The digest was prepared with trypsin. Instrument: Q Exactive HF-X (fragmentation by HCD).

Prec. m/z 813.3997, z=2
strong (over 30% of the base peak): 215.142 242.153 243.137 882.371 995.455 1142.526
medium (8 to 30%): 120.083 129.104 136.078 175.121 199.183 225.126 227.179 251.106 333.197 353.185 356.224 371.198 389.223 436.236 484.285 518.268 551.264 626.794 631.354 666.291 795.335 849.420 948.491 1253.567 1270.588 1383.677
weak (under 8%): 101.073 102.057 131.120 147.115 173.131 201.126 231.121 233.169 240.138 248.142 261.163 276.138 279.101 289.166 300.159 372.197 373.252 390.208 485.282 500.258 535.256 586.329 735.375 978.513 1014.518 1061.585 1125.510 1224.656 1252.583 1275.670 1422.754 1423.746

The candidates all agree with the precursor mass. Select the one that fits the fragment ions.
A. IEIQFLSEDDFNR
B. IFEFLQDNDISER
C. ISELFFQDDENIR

Choose A, IEIQFLSEDDFNR. Totals of matched b and y ions: 15 for A, 3 for B and 2 for C.

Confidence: 90%
Peak identities: b2 (243.14), y7 (882.37), y9 (1142.53), y8 (995.46), a2 (215.14), IQ internal (242.15), y10 (1270.59), b3 (356.22), IQF internal (389.22), y6 (795.34), y4 (551.26), y3 (436.24), imm. F (120.08), y5 (666.29), y10-NH3 (1253.57), y11 (1383.68), EIQ internal (371.20), b5 (631.35), EIQF internal (518.27), b4 (484.29), y1 (175.12), y10-H2O^2+ (626.79), EIQ-H2O internal (353.19), b2-H2O (225.13), QF internal (276.14), imm. Q (101.07), y9-NH3 (1125.51), FL-CO internal (233.17), FL internal (261.16), LS internal (201.13), QF-CO internal (248.14), y2 (289.17), LS-CO internal (173.13), imm. E (102.06), y10-H2O (1252.58)